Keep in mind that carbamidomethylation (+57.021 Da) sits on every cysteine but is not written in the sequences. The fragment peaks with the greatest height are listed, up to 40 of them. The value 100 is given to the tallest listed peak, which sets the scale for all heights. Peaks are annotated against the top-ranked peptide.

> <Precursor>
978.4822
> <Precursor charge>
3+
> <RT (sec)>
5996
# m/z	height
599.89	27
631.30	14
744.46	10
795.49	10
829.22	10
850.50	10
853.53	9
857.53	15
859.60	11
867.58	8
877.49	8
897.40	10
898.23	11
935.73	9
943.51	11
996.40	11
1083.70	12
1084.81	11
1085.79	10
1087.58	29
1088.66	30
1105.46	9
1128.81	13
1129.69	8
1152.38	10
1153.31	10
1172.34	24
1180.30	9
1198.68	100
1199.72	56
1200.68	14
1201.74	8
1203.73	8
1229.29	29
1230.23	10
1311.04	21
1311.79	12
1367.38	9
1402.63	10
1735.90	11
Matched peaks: 1198.68: y10 | 1199.72: y10 iso1 | 599.89: y10++ | 857.53: y7 | 631.30: b6 or y5 | 1735.90: b16 | 996.40: y17++ | 943.51: b9 | 859.60: b16-H2O++ | 1152.38: y20++ or b21++ | 1402.63: y12 | 744.46: y6
Peptide call: MGIETVKPSPNFDDGFPDELINELQK
Confidence in the match: high
Formula: C130H201N31O44S; Theoretical neutral mass: 2932.4164 Da; Mass error: +2.8 ppm; Intensity explained: 44%; Backbone bonds with an ion: 5 of 25; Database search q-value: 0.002; Organism: Mesomycoplasma hyopneumoniae; Measured neutral mass: 2932.425 Da; Termini: one end was not made by the enzyme; Order not fixed by the main ion series: M1-S9, P10-D14, G15-F16, P17-E19, I21-K26

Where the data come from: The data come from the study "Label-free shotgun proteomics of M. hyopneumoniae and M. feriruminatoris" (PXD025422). Species listed for the study: Mesomycoplasma hyopneumoniae 232 and Mycoplasma feriruminatoris. Experimental condition: strain: 232; material: cells; medium: Hayflick medium without glucose with 0.5% sodium pyruvate; time: 48 h growth. Proteolytic enzyme: trypsin. Acquisition: CID on LTQ Orbitrap Velos. Fragment m/z values are accurate only to about 0.5.